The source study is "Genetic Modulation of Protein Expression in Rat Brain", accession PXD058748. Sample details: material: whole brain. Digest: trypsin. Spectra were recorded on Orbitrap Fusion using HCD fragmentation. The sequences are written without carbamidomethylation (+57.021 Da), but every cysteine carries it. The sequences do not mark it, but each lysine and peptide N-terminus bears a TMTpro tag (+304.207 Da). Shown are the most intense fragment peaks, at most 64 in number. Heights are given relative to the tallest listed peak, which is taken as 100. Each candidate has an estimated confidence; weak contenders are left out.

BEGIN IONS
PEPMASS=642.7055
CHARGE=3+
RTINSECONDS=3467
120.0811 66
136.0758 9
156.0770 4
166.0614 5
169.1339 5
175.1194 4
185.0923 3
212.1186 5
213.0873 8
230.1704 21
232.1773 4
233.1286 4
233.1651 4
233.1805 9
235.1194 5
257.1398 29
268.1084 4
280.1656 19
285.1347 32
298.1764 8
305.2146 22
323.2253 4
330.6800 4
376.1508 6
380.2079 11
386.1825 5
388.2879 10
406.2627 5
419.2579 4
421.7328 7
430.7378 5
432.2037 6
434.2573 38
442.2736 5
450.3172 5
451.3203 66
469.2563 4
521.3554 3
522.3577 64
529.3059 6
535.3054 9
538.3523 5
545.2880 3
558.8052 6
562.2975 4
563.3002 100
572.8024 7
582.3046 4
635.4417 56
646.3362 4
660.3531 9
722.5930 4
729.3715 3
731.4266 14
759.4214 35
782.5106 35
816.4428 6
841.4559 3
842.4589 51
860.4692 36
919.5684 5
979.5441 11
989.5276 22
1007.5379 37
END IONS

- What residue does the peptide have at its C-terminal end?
  K (lysine).

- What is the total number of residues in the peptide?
  Number of residues: 11.

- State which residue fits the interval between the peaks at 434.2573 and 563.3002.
  Difference 129.0429, in line with glutamate (E) (residue mass 129.0426).

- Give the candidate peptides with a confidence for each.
  EEPVTFHFLAK (prob. 0.99)

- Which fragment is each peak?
  120.0811 imm(F), 257.1398 FH-28 internal, 280.1656 PVT-18 internal, 285.1347 FH internal, 298.1764 PVT internal, 305.2146 tag ion, 386.1825 TFH internal, 406.2627 a1, 432.2037 FHF internal, 434.2573 b1, 451.3203 y1, 469.2563 HFLA internal, 522.3577 y2, 535.3054 a2, 545.2880 b2-18, 563.3002 b2, 572.8024 b7^2+, 582.3046 PVTFH internal, 635.4417 y3, 646.3362 b8^2+, 660.3531 b3, 729.3715 PVTFHF internal, 731.4266 a4, 759.4214 b4, 782.5106 y4, 842.4589 b5-18, 860.4692 b5, 919.5684 y5, 979.5441 a6, 989.5276 b6-18, 1007.5379 b6

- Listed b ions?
  b1, b2, b3, b4, b5, b6, b7 and b8.

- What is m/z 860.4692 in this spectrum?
  The ion b5 accounts for m/z 860.4692: the first 5 residues (EEPVT), charge 1+.

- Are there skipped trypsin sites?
  The peptide contains none.

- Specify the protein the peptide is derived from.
  Merlin (Nf2, Q63648), residues 85 to 95.